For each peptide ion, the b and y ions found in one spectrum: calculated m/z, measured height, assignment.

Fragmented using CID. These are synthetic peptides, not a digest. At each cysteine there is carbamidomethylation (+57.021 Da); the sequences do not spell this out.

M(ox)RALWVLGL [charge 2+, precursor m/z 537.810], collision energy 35
189.123 16 y2
302.207 27 y3
304.144 1 b2
375.181 1 b3
387.210 13 b6++
401.276 15 y4
443.752 85 b7++
472.263 100 b8++
488.265 14 b4
587.355 11 y5
674.344 20 b5
700.439 2 y6
773.413 59 b6
886.497 46 b7
943.518 9 b8

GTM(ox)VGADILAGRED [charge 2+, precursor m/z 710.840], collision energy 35
263.087 4 y2
306.112 5 b3
387.211 3 y7++
405.180 6 b4
419.188 9 y3
444.725 5 y8++
462.202 5 b5
476.210 33 y4
480.243 6 y9++
508.754 11 y10++
533.239 6 b6
547.247 28 y5
558.288 6 y11++
579.800 22 b12++
631.806 22 y12++
644.322 100 b13++
648.266 11 b7
660.331 32 y6
682.330 90 y13++
761.350 11 b8
773.415 13 y7
874.434 15 b9
888.442 14 y8
945.471 18 b10
959.479 13 y9
1002.492 6 b11
1016.501 22 y10
1115.569 6 y11
1158.594 13 b12

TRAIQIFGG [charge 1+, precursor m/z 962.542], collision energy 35
280.129 3 y3
329.193 14 b3
393.213 8 y4
442.277 40 b4
521.272 28 y5
570.336 91 b5
634.356 3 y6
683.420 57 b6
705.393 8 y7
830.488 92 b7
861.494 85 y8
887.510 100 b8

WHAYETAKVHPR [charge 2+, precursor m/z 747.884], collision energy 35
272.172 14 y2
324.146 65 b2
394.672 2 b6++
395.183 30 b3
409.231 31 y3
469.264 1 y8++
508.299 22 y4
543.772 1 b9++
550.796 4 y9++
558.246 10 b4
586.315 24 y10++
612.301 2 b10++
636.394 21 y5
654.844 39 y11++
687.289 19 b5
707.431 28 y6
788.336 8 b6
808.479 31 y7
859.373 12 b7
937.521 35 y8
987.468 9 b8
1086.537 16 b9
1100.585 56 y9
1171.622 100 y10
1223.596 31 b10
1320.648 4 b11

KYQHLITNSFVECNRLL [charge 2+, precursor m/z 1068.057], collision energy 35
401.287 3 y3
420.224 2 b3
515.330 7 y4
525.774 1 y8++
543.291 2 b9++
557.283 10 b4
569.290 1 y9++
626.311 1 y10++
670.367 21 b5
675.361 28 y5
676.835 6 y11++
783.451 40 b6
789.919 2 y13++
804.403 40 y6
810.896 3 b13++
858.448 13 y14++
867.917 3 b14++
884.499 14 b7
903.472 18 y7
922.478 3 y15++
945.968 21 b15++
998.542 10 b8
1002.510 44 b16++
1004.009 49 y16++
1050.540 62 y8
1085.574 5 b9
1137.572 31 y9
1232.642 10 b10
1251.615 36 y10
1331.711 25 b11
1352.663 100 y11
1460.753 21 b12
1465.747 87 y12
1578.831 32 y13
1620.784 5 b13
1715.890 28 y14
1734.827 2 b14
1843.948 2 y15